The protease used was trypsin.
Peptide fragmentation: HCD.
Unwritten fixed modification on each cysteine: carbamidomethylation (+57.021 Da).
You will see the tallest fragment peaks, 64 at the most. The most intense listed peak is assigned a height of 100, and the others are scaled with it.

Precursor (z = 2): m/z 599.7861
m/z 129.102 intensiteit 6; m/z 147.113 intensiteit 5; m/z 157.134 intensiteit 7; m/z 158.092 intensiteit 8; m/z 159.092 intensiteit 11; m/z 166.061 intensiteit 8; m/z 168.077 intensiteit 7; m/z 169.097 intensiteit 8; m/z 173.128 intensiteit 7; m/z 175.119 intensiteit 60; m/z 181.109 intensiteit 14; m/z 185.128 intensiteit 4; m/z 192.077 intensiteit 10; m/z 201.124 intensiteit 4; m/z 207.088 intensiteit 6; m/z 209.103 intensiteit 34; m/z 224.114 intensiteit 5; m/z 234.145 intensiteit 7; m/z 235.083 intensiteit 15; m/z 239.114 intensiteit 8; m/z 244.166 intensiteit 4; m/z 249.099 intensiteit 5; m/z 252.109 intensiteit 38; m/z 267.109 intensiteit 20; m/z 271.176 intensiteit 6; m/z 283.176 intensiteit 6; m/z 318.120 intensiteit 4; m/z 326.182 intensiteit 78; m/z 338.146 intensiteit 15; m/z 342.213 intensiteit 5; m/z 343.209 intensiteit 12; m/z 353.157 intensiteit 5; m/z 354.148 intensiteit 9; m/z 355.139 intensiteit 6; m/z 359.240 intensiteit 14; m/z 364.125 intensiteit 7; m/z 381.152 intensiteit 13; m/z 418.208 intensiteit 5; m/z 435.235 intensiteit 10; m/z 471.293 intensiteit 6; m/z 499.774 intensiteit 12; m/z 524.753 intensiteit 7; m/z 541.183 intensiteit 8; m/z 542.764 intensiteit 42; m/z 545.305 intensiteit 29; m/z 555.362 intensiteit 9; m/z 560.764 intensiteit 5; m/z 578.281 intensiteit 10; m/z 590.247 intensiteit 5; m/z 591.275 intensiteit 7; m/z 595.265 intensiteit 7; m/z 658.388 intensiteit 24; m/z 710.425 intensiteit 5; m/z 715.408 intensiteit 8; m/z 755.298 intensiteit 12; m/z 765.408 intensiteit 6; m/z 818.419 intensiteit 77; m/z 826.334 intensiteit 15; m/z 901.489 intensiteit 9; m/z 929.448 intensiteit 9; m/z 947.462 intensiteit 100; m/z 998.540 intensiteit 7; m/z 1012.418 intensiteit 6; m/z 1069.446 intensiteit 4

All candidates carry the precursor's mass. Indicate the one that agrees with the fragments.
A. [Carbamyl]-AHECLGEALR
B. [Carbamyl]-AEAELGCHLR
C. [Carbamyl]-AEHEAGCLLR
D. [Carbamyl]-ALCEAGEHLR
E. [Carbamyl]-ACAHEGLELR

A

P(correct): 0.99
Explained peaks:
m/z 157.134: internal AL-CO
m/z 158.092: y1-NH3
m/z 175.119: y1
m/z 185.128: internal AL
m/z 224.114: a2
m/z 239.114: internal HE-CO
m/z 249.099: internal HE-H2O
m/z 252.109: b2
m/z 267.109: internal HE
m/z 271.176: y2-NH3
m/z 342.213: y3-NH3
m/z 353.157: a3
m/z 359.240: y3
m/z 381.152: b3
m/z 541.183: b4
m/z 542.764: y9++
m/z 545.305: y5
m/z 591.275: p-NH3++
m/z 658.388: y6
m/z 818.419: y7
m/z 929.448: y8-H2O
m/z 947.462: y8